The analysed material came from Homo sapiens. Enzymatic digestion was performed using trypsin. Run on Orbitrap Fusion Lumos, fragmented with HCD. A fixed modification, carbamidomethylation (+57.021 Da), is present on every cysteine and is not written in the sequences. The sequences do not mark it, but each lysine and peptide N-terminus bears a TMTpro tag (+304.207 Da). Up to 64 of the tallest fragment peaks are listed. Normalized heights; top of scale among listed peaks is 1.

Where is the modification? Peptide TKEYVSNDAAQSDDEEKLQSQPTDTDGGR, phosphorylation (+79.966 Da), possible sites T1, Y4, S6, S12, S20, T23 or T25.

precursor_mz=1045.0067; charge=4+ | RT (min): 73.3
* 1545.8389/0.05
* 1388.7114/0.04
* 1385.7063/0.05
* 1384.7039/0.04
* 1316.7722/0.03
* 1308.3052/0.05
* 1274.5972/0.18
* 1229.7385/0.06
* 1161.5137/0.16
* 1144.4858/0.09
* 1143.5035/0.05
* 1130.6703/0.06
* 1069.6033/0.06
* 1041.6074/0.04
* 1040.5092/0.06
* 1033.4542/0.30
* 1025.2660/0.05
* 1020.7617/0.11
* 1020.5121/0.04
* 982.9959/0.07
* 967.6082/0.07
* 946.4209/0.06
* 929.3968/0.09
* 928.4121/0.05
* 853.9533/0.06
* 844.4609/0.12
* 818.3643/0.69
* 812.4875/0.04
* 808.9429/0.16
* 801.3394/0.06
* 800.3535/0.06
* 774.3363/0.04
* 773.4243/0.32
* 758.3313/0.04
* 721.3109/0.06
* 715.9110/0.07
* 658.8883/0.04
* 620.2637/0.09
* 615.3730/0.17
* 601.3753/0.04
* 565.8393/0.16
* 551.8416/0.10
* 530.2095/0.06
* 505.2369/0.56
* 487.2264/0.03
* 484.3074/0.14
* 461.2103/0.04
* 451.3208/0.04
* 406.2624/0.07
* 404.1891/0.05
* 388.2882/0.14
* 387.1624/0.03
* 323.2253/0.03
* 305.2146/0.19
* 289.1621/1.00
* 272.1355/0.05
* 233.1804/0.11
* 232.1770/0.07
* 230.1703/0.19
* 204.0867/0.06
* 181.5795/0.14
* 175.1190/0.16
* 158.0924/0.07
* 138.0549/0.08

The position is S12, as in TKEYVSNDAAQS[Phospho]DDEEKLQSQPTDTDGGR. When tested against b8^2 at 773.4243, b9^2 at 808.9429 and b10^2 at 844.4609, the placement at S12 holds and the placement at S6 does not. S12 fits b4^2 at 565.8393, b5^2 at 615.3730 and b8^2 at 773.4243; the alternative, Y4, fails to. The observation of y10 at 1033.4542, y11 at 1161.5137 and y12 at 1274.5972 is consistent with S12 and inconsistent with S20.

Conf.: 99%
What each peak is: 289.16: y3; 818.36: y8; 505.24: y5; 773.42: b8^2; 1033.45: y10; 305.21: intact tag; 1274.60: y12; 615.37: b5^2; 565.84: b4^2; 808.94: b9^2; 175.12: y1; 1161.51: y11; 484.31: b3^2; 844.46: b10^2; 1020.76: precursor-H3PO4^4 iso1; 929.40: y9-NH3; 620.26: y6; 1144.49: y11-NH3; 715.91: b7^2; 158.09: y1-NH3; 983.00: y15^2; 967.61: b3; 406.26: b1; 721.31: y7; 801.34: y8-NH3; 946.42: y9; 853.95: y13^2; 1130.67: b4; 1229.74: b5; 800.35: y8-H2O; 1040.51: y16^2; 530.21: internal PTDTD; 1545.84: b8; 1143.50: y11-H2O; 404.19: y4; 272.14: y3-NH3; 928.41: y9-H2O; 1020.51: precursor-H3PO4^4; 658.89: b6^2; 487.23: y5-H2O; 1316.77: b6; 387.16: y4-NH3